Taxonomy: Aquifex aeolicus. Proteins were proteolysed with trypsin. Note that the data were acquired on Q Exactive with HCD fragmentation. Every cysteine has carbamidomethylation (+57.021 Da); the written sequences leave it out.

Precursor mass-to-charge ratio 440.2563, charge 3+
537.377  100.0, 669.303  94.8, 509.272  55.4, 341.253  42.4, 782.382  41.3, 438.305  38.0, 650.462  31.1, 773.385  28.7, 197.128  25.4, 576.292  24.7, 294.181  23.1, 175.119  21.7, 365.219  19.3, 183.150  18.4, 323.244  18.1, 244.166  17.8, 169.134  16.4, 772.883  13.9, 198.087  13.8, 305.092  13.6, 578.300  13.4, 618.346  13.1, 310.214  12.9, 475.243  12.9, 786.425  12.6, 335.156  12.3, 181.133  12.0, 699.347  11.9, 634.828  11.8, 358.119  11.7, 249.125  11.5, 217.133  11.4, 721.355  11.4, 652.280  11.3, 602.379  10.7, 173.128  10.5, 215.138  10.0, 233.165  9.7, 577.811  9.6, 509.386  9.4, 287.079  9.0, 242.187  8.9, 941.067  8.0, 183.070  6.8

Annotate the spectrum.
{"y2 +FK": 294.181, "y3 +A": 365.219, "y5 +GS": 509.272, "y6 +C": 669.303, "y6^2": 335.156, "y7 +L": 782.382, "b2 +KL": 242.187, "b3 +V": 341.253, "b4 +P": 438.305, "b5 +V": 537.377, "b6 +L": 650.462, "y6-NH3": 652.280, "b3-H2O": 323.244, "int. VP-CO": 169.134, "int. VP": 197.128, "int. CGS-H2O": 287.079, "int. CGS": 305.092, "int. LVP": 310.214}

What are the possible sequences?
#1 KLVPVLCGSAFK | 0.99

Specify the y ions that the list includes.
y2, y3, y5, y6 and y7.

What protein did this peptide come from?
Elongation factor G (fusA, O66428), residues 257 to 268.

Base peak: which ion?
The m/z 537.377 peak is b5, meaning the first 5 residues (KLVPV), charge 1+.